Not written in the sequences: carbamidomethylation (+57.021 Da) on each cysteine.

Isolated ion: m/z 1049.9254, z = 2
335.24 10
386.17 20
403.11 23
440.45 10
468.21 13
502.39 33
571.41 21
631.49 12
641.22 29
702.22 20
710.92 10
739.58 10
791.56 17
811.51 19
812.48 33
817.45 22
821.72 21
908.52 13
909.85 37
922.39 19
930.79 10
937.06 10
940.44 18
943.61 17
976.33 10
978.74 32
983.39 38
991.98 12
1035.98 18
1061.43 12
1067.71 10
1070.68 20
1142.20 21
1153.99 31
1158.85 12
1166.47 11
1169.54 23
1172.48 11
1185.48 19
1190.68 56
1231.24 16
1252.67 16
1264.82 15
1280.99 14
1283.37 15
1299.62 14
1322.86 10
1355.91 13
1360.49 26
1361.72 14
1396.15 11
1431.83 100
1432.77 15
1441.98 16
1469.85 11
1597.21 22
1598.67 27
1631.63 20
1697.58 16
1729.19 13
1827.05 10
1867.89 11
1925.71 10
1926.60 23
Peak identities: y13 at 1431.83, y10 at 1190.68, y17 2+ at 909.85, y4 at 502.39, b8-H3PO4 at 641.22, b17-H3PO4 at 1598.67, y12 at 1360.49, y3 at 403.11, y7 at 817.45, y6 at 702.22, y3-NH3 at 386.17, y15 at 1631.63, b11-H3PO4 at 940.44, y13 M+1 at 1432.77, b5 at 468.21, y9 at 1061.43, y10-H2O at 1172.48
Rank 1: S(ph)GGADAEAGLEDEDAEVEVR
Reliability: confident
Alternative assignments: none
Molecular formula: C80H128N23O41P | Calculated mass: 2097.8376 Da | Bond coverage: 10 of 19 | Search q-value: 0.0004 | Neutral mass: 2097.836 Da

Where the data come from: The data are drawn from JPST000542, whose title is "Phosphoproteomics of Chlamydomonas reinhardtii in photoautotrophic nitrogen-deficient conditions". Sample details: organism: Chlamydomonas reinhardtii; material: cells; medium: photoautotrophic, nitrogen-deficient, air with 5% CO2. The peptides come from proteins digested with trypsin. For these measurements the instrument was LTQ Orbitrap. Fragment tolerance: 0.5 m/z.